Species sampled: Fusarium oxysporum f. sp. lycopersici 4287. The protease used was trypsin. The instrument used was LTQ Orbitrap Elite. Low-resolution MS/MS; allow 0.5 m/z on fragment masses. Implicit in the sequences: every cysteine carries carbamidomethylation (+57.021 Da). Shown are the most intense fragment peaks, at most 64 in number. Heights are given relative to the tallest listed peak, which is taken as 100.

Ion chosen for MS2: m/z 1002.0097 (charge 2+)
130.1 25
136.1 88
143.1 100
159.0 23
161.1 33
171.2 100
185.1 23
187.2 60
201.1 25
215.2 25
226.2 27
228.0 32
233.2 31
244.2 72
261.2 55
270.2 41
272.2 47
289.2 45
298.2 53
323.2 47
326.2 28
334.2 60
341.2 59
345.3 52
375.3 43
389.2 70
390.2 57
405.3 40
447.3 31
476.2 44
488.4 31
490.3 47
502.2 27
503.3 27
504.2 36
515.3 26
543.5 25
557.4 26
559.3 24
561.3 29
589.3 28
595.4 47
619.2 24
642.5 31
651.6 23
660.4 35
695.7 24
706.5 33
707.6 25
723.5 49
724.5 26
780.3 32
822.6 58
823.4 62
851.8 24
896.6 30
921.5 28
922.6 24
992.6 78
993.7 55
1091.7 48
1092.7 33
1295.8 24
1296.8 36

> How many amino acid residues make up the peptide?
Peptide length = 19 residues.

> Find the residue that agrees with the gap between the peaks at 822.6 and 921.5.
Spacing 98.9 -> valine (V), residue mass 99.1.

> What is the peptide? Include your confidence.
AVTSYADGFVAVVQSYTPK
Reliability: 0.99

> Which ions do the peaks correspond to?
a2	143.1
b2	171.2
imm. Y	136.1
y9	992.6
y2 or a3	244.2
b4-18	341.2
y7	822.6
y9 13C	993.7
y3	345.3
y6	723.5
y10	1091.7
b3	272.2
y5	595.4
y10 13C	1092.7
y8	921.5
y2-18	226.2
y6 13C	724.5
y1-17	130.1
y12	1295.8

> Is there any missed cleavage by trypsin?
No missed sites.

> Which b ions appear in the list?
b2 and b3.

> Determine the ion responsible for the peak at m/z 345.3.
The identity of the m/z 345.3 peak is y3: the last 3 residues (TPK), charge 1+.